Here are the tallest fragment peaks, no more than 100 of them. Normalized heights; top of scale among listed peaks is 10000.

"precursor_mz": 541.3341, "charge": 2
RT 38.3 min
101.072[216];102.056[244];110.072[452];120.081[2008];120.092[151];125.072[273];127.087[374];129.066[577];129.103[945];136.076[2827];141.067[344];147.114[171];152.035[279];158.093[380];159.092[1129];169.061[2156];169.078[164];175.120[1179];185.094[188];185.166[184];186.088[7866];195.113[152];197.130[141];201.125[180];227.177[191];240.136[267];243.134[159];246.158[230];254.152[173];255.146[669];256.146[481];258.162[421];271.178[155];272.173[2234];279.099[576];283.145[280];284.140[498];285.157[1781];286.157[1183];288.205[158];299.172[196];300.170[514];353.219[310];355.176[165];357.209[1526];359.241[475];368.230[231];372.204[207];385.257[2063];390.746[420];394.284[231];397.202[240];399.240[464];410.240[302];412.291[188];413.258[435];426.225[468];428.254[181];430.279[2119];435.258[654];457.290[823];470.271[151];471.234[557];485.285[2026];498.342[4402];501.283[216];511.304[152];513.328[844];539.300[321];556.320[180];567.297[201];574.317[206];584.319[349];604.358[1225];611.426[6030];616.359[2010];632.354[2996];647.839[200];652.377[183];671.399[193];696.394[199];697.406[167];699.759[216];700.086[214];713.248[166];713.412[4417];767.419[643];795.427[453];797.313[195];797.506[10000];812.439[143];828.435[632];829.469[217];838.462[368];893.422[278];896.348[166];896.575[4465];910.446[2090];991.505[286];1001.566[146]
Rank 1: GQVWLLLPR
Match confidence: 0.99
Chemical formula: C52H84N14O11
Theoretical neutral mass: 1080.6444 Da
Intensity explained: 54%
Bond coverage: 7 of 8
Protein match: peptidoglycan lytic exotransglycosylase (DVU_0887, Q72DP2)
Location: 416-424
Organism: Nitratidesulfovibrio vulgaris
Measured neutral mass: 1080.654 Da
Identified fragments:
101.072: Imm-Q
158.093: a2
159.092: Imm-W
169.061: b2-NH3
175.120: y1
186.088: b2
227.177: internal LL
255.146: y2-NH3
258.162: internal VW-CO
272.173: y2
285.157: b3
286.157: internal VW
300.170: internal WL
368.230: y3-NH3
385.257: y3
390.746: y6-NH3 2+
399.240: internal VWL
413.258: internal WLL
471.234: b4
498.342: y4
567.297: b5-NH3
584.319: b5
611.426: y5
697.406: b6
797.506: y6
896.575: y7
Apparently also in the isolation window: RGASLFYDPWAALR, charge 3, m/z 541.62; its peaks: y2 288.205, y3 359.241, y4 430.279, b5 485.285, y5 616.359, b6 632.354, y6 713.412, y7 828.435, b8 910.446, y8 991.505

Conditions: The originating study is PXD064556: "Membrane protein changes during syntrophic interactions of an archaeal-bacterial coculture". The study's record names Nitratidesulfovibrio vulgaris str. Hildenborough and Methanococcus maripaludis S2. Sample conditions: material: whole cells; medium: CCMA medium, anaerobic, 37 °C; time: stationary phase. The enzyme used for digestion was trypsin. Mass spectrometer: Orbitrap Exploris 480. Fragmentation method: HCD.